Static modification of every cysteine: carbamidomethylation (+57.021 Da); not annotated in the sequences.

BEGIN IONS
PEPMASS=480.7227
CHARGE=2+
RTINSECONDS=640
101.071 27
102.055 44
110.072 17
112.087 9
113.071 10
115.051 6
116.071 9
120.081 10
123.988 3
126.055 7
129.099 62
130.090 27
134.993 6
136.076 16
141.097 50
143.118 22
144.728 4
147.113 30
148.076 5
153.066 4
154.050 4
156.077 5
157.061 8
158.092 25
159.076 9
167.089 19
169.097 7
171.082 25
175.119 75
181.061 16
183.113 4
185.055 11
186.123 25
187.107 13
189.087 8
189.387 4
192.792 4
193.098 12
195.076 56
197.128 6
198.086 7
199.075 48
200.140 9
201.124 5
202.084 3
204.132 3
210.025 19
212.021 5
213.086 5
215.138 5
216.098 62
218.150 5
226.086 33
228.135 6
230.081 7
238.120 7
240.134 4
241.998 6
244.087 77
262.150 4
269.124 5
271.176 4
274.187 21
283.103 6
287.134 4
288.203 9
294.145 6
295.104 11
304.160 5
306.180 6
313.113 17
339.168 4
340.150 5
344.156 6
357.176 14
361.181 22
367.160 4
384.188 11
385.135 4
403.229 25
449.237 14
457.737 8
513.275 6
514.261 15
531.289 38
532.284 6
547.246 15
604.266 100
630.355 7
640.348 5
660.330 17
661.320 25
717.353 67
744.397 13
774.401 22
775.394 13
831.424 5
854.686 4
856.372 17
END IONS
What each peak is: 175.119 is y1, 304.160 is y2, 361.181 is y3, 547.246 is y5, 604.266 is y6, 717.353 is y7, 357.176 is b3, 158.092 is y1-NH3, 287.134 is y2-NH3, 344.156 is y3-NH3, 339.168 is b3-H2O, 340.150 is b3-NH3, 216.098 is a2, 228.135 is int(IGG), 102.055 is E immonium, 112.087 is R-NH3 immonium
First choice: NEIGGEGER (confident)
Modified residues: none; Theoretical neutral mass: 959.4308 Da; Mass error: +0.0 ppm; Explained intensity: 29%; From protein: Signal-induced proliferation-associated 1-like protein 1 (SIPA1L1, O43166); Organism: Homo sapiens; Precursor neutral mass: 959.431 Da
Another precursor seems to contribute: ESNVQEVR (2+, m/z 480.74): 274.187 is y2, 403.229 is y3, 531.289 is y4, 630.355 is y5, 744.397 is y6, 831.424 is y7

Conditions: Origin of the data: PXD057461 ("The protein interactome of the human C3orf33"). The sample was prepared from Homo sapiens. RIPA/IP buffer lysis, anti-Flag M2 magnetic bead pull-down, 3xFlag peptide elution, reduction, alkylation, trypsin digestion, C18 desalting; LC-MS/MS on Q Exactive. The sample: strain: U2OS; material: cells; genotype: stable expression of 3xFlag-tagged C3orf33; treatment: anti-Flag affinity purification; medium: DMEM high glucose with 10% FBS; extract: anti-Flag bead eluate (3xFlag peptide competition). Peptides were generated by digestion with trypsin. Tandem mass spectra were obtained on Q Exactive.